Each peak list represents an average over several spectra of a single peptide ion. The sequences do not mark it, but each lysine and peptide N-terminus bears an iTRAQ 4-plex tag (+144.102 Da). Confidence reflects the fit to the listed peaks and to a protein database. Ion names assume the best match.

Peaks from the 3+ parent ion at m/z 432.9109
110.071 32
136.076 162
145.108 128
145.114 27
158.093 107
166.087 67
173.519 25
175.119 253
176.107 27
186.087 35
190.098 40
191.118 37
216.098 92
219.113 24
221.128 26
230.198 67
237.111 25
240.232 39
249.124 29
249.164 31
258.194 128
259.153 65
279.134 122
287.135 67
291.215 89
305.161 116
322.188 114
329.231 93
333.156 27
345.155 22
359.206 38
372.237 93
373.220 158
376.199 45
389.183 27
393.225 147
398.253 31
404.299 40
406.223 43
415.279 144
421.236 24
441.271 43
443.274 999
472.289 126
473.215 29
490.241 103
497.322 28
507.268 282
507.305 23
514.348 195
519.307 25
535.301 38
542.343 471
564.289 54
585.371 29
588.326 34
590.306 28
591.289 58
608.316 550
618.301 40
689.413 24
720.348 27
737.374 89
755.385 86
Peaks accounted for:
175.12 y1 +R
322.19 y2 +F
393.23 y3 +A
507.27 y4 +N
608.32 y5 +T
755.39 y6 +F
258.19 b1 +I
329.23 b2 +A
443.27 b3 +N
542.34 b4 +V
689.41 b5 +F
158.09 y1-NH3
305.16 y2-NH3
376.20 y3-NH3
490.24 y4-NH3
590.31 y5-H2O
591.29 y5-NH3
737.37 y6-H2O
230.20 a1
415.28 a3
514.35 a4
186.09 int(AN)
191.12 int(AF-CO)
216.10 int(TN)
219.11 int(AF)
221.13 int(FT-CO)
249.12 int(FT)
287.14 int(TNA)
333.16 int(NAF)
145.11 tag ion
Candidate peptides: {"IANVFTNAFR": "high"}
Modified residues: only the fixed ones
Theoretical neutral mass: 1295.7108 Da
Matched intensity: 73%

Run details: organism=Plasmodium falciparum. The experiment used HCD for fragmentation.